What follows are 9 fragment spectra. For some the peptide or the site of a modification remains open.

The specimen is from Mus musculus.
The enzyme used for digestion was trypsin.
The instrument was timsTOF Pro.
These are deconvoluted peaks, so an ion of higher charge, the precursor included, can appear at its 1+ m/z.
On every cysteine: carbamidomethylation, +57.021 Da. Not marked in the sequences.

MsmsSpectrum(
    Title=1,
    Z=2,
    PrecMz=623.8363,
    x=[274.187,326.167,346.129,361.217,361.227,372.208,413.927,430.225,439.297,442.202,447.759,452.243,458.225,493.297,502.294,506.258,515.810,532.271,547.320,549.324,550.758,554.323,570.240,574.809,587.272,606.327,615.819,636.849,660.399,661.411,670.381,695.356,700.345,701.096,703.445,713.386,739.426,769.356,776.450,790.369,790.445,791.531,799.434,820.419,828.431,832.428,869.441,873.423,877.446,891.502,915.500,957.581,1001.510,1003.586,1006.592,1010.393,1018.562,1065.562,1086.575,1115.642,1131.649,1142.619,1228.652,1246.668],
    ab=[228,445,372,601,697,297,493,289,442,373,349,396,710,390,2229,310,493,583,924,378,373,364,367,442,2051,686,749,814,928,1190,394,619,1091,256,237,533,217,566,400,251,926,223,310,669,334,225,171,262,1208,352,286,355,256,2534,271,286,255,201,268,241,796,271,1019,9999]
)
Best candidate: DQK[hydroxyisobutyryl]ELSVSVR
How sure: good, 90%
Mods: hydroxyisobutyrylation on K3
Precursor mass error: +1.3 ppm
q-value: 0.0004
From protein: Utrophin (Utrn, E9Q6R7)
Precursor neutral mass: 1245.658 Da
Matched peaks:
* 1246.668 = precursor
* 1003.586 = y8
* 502.294 = y8^2+
* 587.272 = b4
* 700.345 = b5
* 660.399 = y6
* 547.320 = y5
* 1131.649 = y9
* 458.225 = b3
* 361.217 = y3
* 493.297 = y8-H2O^2+
* 570.240 = b4-NH3
* 430.225 = a3
* 274.187 = y2
* 869.441 = b7-NH3

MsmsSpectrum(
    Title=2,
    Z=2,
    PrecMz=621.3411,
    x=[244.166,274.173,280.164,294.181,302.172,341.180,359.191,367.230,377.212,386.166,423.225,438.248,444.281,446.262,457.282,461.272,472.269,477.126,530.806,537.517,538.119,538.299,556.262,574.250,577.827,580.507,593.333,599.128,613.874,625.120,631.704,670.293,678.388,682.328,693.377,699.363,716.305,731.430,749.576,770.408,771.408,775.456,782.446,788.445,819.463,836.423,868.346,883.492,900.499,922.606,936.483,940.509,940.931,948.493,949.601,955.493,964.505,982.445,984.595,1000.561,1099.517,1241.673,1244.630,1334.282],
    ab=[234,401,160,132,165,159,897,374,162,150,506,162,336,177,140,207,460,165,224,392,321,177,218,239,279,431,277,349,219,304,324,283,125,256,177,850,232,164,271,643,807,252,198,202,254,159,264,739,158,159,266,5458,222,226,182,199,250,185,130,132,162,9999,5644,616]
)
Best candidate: SK[hydroxyisobutyryl]GIAYIEFK
How sure: good, 90%
Mods: hydroxyisobutyrylation on K2
Precursor mass error: -2.2 ppm
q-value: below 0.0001
From protein: Nucleolin (Ncl, P09405)
Precursor neutral mass: 1240.668 Da
Matched peaks:
* 1241.673 = precursor
* 940.509 = y8
* 359.191 = b3
* 699.363 = y5
* 883.492 = y7
* 770.408 = y6
* 423.225 = y3
* 472.269 = b4
* 274.173 = a2
* 444.281 = a4
* 577.827 = y9^2+
* 819.463 = b7
* 948.493 = b8
* 461.272 = int IAYI
* 302.172 = b2
* 341.180 = b3-H2O
* 294.181 = y2

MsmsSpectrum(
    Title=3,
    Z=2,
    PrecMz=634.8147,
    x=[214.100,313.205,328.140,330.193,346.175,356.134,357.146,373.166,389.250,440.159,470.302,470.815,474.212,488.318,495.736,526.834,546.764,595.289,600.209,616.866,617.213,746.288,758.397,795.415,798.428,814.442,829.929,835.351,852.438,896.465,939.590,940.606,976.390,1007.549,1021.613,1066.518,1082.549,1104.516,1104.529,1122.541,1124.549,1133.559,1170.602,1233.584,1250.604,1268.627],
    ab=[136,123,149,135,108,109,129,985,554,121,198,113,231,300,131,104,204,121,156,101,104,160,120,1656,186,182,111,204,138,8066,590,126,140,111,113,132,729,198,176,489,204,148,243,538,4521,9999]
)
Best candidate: WWTCFVK[hydroxyisobutyryl]R
How sure: good, 90%
Mods: hydroxyisobutyrylation on K7
Precursor mass error: -1.9 ppm
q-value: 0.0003
From protein: Actin-related protein 2/3 complex subunit 3 (Arpc3, Q9JM76)
Precursor neutral mass: 1267.615 Da
Matched peaks:
* 1268.627 = precursor
* 896.465 = y6
* 795.415 = y5
* 373.166 = b2
* 1082.549 = y7
* 389.250 = y2
* 488.318 = y3
* 474.212 = b3

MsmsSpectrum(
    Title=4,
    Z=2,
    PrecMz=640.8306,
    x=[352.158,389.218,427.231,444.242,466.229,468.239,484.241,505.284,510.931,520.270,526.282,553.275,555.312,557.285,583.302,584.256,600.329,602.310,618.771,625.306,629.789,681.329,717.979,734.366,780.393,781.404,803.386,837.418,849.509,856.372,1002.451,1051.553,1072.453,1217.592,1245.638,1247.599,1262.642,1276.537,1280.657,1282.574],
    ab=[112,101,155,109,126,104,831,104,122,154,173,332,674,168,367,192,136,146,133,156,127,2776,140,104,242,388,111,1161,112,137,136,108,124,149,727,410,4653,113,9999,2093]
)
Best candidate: QTK[hydroxyisobutyryl]GVGASGSFR
How sure: tentative, 40%
Precursor neutral mass: 1279.647 Da
Matched peaks:
* 1280.657 = precursor
* 681.329 = y7
* 837.418 = y9
* 484.241 = b4-NH3
* 583.302 = b5-NH3
* 553.275 = y5
* 780.393 = y8
* 526.282 = y10^2+
* 600.329 = b5
* 444.242 = b3
* 1051.553 = y10

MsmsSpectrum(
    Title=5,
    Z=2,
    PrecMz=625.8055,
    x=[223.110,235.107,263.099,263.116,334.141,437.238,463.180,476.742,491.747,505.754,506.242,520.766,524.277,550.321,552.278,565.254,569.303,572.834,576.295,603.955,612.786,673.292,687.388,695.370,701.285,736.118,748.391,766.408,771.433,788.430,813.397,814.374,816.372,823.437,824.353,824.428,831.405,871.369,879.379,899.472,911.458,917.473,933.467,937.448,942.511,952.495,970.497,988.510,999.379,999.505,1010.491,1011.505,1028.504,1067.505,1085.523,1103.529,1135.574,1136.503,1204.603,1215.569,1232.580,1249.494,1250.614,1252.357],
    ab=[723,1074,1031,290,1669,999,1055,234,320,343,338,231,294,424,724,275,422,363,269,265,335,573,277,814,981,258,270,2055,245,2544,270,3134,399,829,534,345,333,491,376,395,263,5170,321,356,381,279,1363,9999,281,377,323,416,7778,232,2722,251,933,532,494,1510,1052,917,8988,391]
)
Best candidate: DFAETHIK[hydroxyisobutyryl]GF
How sure: good, 90%
Mods: hydroxyisobutyrylation on K8
Precursor mass error: -1.2 ppm
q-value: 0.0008
From protein: Leucine-rich PPR motif-containing protein, mitochondrial (Lrpprc, Q6PB66)
Precursor neutral mass: 1249.596 Da
Matched peaks:
* 988.510 = y8
* 1028.504 = b8
* 917.473 = y7
* 814.374 = b7
* 1085.523 = b9
* 788.430 = y6
* 334.141 = b3
* 970.497 = y8-H2O
* 235.107 = a2
* 463.180 = b4
* 263.099 = b2
* 437.238 = y3
* 701.285 = b6
* 1135.574 = y9
* 223.110 = y2
* 673.292 = a6
* 550.321 = y4
* 899.472 = y7-H2O
* 505.754 = b8-H2O^2+
* 506.242 = b8-NH3^2+
* 1010.491 = b8-H2O
* 687.388 = y5
* 1067.505 = b9-H2O

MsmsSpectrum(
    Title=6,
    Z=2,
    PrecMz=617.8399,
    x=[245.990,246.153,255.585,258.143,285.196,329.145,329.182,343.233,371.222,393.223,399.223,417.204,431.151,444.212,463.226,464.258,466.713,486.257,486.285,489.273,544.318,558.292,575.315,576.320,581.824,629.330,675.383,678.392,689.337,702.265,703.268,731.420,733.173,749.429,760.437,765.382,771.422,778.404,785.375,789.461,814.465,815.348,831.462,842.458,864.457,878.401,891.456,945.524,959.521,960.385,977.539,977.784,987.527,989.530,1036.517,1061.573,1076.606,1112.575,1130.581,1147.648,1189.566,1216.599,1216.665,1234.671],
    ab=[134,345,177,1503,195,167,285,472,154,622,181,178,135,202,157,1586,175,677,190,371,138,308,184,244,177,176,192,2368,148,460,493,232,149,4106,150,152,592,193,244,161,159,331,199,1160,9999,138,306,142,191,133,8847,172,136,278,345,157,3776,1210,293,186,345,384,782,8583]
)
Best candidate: SAVIDAK[hydroxyisobutyryl]AFAR
How sure: good, 90%
Mods: hydroxyisobutyrylation on K7
Precursor mass error: -5.3 ppm
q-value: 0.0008
From protein: Delta-1-pyrroline-5-carboxylate dehydrogenase, mitochondrial (Aldh4a1, Q8CHT0)
Precursor neutral mass: 1233.665 Da
Matched peaks:
* 864.457 = y7
* 977.539 = y8
* 1234.671 = precursor
* 749.429 = y6
* 1076.606 = y9
* 678.392 = y5
* 464.258 = y4
* 258.143 = b3
* 842.458 = b8
* 486.257 = b5
* 393.223 = y3
* 771.422 = b7
* 343.233 = a4
* 489.273 = y8^2+
* 246.153 = y2
* 989.530 = b9
* 959.521 = y8-H2O
* 1147.648 = y10
* 399.223 = int AVID
* 814.465 = a8
* 371.222 = b4

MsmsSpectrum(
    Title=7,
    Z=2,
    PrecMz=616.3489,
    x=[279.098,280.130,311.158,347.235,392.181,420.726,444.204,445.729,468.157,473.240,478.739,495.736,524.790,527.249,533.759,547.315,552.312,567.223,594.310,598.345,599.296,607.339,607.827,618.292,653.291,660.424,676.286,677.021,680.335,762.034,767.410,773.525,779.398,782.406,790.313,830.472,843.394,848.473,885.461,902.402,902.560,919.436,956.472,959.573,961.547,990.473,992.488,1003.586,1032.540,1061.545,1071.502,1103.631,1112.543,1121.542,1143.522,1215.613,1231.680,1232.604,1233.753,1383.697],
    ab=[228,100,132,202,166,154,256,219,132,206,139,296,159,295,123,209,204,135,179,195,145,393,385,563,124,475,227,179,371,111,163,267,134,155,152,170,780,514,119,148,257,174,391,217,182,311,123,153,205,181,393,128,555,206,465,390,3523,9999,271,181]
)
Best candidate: GAGSGELK[hydroxyisobutyryl]VTVK
How sure: speculative, 30%
Also possible: GAGSGELKVTVK[hydroxyisobutyryl] (speculative, 10%)
These differ only in where the modification sits.
Precursor neutral mass: 1230.683 Da
Matched peaks for the leading candidate:
* 1231.680 = precursor
* 660.424 = y5
* 607.339 = precursor-H2O^2+
* 607.827 = precursor-NH3^2+
* 773.525 = y6
* 902.560 = y7
* 959.573 = y8
* 552.312 = y10^2+
* 347.235 = y3
* 1103.631 = y10
* 885.461 = b9

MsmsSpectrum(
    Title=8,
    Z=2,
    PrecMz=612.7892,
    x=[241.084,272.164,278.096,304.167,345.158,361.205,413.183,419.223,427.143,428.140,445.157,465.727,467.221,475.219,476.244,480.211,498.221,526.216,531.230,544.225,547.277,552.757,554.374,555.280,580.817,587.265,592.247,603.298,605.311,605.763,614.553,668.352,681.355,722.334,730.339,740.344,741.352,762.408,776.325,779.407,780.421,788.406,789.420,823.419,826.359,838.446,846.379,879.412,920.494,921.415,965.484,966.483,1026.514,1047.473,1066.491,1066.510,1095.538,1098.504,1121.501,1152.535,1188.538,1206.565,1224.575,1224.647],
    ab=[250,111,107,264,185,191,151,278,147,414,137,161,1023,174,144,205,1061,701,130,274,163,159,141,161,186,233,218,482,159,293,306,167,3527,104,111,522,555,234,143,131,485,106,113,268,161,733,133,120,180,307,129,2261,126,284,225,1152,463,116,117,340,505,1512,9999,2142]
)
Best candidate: EEEGVK[hydroxyisobutyryl]YER
How sure: good, 90%
Mods: hydroxyisobutyrylation on K6
Precursor mass error: -2.6 ppm
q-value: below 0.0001
Precursor neutral mass: 1223.564 Da
Matched peaks:
* 1224.575 = precursor
* 681.355 = y4
* 966.483 = y7
* 467.221 = y3
* 526.216 = b5-H2O
* 740.344 = b6-H2O
* 780.421 = y5
* 1095.538 = y8
* 921.415 = b7
* 419.223 = y6^2+
* 544.225 = b5
* 304.167 = y2
* 241.084 = b2-H2O
* 762.408 = y5-H2O
* 427.143 = b4-H2O
* 445.157 = b4

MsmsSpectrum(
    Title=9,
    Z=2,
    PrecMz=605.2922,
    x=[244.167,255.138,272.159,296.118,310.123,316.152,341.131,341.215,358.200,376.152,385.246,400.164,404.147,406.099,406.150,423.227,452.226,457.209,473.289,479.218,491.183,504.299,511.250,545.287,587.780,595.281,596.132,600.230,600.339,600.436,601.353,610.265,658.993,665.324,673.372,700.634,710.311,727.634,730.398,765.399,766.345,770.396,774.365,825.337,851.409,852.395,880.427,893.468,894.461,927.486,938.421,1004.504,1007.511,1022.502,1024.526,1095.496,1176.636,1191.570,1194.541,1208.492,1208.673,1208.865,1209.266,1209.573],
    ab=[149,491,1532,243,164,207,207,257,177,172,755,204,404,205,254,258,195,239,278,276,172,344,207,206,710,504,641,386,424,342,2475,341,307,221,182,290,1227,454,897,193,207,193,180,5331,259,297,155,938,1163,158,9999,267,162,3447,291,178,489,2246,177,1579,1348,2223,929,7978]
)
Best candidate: GK[hydroxyisobutyryl]LDDYQER
How sure: good, 90%
Mods: hydroxyisobutyrylation on K2
Precursor mass error: +2.1 ppm
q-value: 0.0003
From protein: Caprin-1 (Caprin1, Q60865)
Precursor neutral mass: 1208.570 Da
Matched peaks:
* 938.421 = y7
* 1209.573 = precursor
* 825.337 = y6
* 272.159 = b2
* 710.311 = y5
* 385.246 = b3
* 595.281 = y4
* 255.138 = b2-NH3
* 244.167 = a2